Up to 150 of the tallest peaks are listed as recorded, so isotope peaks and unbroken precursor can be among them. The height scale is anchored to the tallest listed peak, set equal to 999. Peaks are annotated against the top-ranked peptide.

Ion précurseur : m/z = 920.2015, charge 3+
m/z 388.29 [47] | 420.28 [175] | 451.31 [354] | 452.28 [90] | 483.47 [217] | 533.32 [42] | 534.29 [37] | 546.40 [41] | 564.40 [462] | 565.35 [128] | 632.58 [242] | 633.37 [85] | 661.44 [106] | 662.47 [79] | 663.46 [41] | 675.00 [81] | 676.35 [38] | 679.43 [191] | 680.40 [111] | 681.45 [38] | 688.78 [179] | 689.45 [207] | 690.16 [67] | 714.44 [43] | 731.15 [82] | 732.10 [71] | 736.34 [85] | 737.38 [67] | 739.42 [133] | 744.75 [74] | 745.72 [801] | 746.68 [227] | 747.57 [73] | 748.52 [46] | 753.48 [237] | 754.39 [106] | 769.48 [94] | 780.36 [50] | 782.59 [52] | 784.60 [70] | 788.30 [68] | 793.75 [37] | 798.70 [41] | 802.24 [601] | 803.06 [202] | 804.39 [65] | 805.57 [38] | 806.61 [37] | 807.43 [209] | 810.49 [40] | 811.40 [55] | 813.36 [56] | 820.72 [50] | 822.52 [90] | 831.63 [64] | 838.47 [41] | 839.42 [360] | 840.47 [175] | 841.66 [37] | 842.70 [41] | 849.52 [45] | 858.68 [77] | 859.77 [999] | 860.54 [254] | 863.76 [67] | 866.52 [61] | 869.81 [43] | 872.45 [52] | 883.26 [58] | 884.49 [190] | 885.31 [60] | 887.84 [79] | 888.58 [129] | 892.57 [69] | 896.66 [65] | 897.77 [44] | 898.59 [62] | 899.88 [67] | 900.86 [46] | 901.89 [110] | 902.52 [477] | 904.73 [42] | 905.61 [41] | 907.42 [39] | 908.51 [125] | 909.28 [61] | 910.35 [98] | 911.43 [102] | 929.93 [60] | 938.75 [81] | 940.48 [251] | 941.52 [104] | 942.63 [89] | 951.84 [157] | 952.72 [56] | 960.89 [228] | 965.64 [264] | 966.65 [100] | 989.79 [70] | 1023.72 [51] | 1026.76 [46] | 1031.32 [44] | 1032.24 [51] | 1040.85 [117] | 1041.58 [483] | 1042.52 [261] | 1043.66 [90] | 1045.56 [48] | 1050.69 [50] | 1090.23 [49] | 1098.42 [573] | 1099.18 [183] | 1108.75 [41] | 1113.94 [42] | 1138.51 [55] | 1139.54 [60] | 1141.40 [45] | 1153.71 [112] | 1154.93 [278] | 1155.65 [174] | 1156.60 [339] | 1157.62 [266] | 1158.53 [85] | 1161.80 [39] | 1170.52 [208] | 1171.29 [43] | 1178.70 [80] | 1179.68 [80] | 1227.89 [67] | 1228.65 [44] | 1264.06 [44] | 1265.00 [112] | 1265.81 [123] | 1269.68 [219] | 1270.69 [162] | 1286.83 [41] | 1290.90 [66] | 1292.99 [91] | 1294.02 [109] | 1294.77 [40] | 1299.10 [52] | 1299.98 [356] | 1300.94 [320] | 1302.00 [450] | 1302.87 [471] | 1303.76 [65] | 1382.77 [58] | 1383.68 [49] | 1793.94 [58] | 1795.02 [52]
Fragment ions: 859.77 -> b10^2, 745.72 -> b8^2, 802.24 -> b9^2, 1098.42 -> b14^2, 1041.58 -> y6, 564.40 -> y2, 839.42 -> y4, 451.31 -> y1, 1156.60 -> y7, 1154.93 -> b15^2, 1157.62 -> y7 isotope, 965.64 -> b3, 1042.52 -> y6 isotope, 940.48 -> y5, 632.58 -> b6^2, 960.89 -> b12^2, 1269.68 -> y8, 483.47 -> b3^2, 1170.52 -> y15^2, 679.43 -> y3, 840.47 -> y4 isotope, 420.28 -> b1, 1270.69 -> y8 isotope, 739.42 -> y10-H2O^2, 888.58 -> y13-H2O^2, 565.35 -> y2 isotope, 1040.85 -> b13^2, 680.40 -> y3 isotope, 661.44 -> y3-H2O, 941.52 -> y5 isotope, 966.65 -> b3 isotope, 910.35 -> b11^2, 452.28 -> y1 isotope, 1139.54 -> y7-NH3, 1793.94 -> y13, 1382.77 -> y9, 1795.02 -> y13 isotope, 1383.68 -> y9 isotope, 533.32 -> b2, 546.40 -> y2-H2O
Top candidate: [+304.2071]-DLK[+304.2071]PSNLLLN[+0.9840]TTC[+57.0215]DLK[+304.2071]
Match probability: 0.95
Calculated mass: 2757.5768 Da
Mass error: +2.1 ppm
Matched intensity: 49%

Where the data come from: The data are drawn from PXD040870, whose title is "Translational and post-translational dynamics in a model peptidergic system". This one is from Rattus norvegicus. Proteome and phosphoproteome of rat supraoptic nucleus (neuronal cell bodies) and neurointermediate lobe (axonal terminals) were compared between control rats and rats water-deprived for 48 hours. Samples were TMTpro 16-plex labelled, pooled and fractionated by high pH reversed-phase chromatography before LC-MS/MS. Tissue lysed, trypsin digested, TMTpro 16-plex labelled and pooled; high pH reversed-phase fractionation (20 fractions) or TiO2/FeNTA phosphopeptide enrichment; nano-LC Orbitrap Fusion Lumos, SPS-MS3. Sample conditions: strain: Sprague Dawley; material: supraoptic nucleus (neuronal cell bodies); group: treatments mixed within TMT plex: control and 48 h water deprivation; fraction: 13. Protein cleavage by trypsin. The instrument in this experiment was Orbitrap Fusion Lumos; ions were fragmented by CID. The fragment scans are low resolution (about ±0.5 m/z).